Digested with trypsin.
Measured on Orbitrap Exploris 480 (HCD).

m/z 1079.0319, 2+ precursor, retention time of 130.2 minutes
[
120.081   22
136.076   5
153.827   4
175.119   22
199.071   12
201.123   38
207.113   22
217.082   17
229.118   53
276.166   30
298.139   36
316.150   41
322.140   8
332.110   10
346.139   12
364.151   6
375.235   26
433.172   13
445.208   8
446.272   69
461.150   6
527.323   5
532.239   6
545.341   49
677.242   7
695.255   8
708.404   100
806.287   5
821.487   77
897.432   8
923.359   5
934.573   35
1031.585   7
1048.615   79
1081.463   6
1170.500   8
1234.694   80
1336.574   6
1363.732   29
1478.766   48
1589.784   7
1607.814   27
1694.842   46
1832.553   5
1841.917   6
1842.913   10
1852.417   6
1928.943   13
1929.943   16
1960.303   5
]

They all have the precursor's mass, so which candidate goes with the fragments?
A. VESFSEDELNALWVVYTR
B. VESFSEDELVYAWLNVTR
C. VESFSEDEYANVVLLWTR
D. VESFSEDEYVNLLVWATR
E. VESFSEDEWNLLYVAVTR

E fits best. A count of matched b and y ions gives 12 for A, 13 for B, 12 for C, 12 for D and 20 for E.

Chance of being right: 99%
Peaks accounted for: imm F 120.081, imm Y 136.076, y1 175.119, int ES-H2O 199.071, a2 201.123, int ES 217.082, b2 229.118, y2 276.166, b3-H2O 298.139, b3 316.150, int SFS 322.140, int SED 332.110, int ESF-H2O 346.139, int ESF 364.151, y3 375.235, b4-H2O 445.208, y4 446.272, int SEDE 461.150, b5-H2O 532.239, y5 545.341, y6 708.404, y7 821.487, b8 923.359, y8 934.573, y9-NH3 1031.585, y9 1048.615, y10 1234.694, b11 1336.574, y11 1363.732, y12 1478.766, y13-H2O 1589.784, y13 1607.814, y14 1694.842, y15 1841.917, y15 isotope 1842.913, y16 1928.943, y16 isotope 1929.943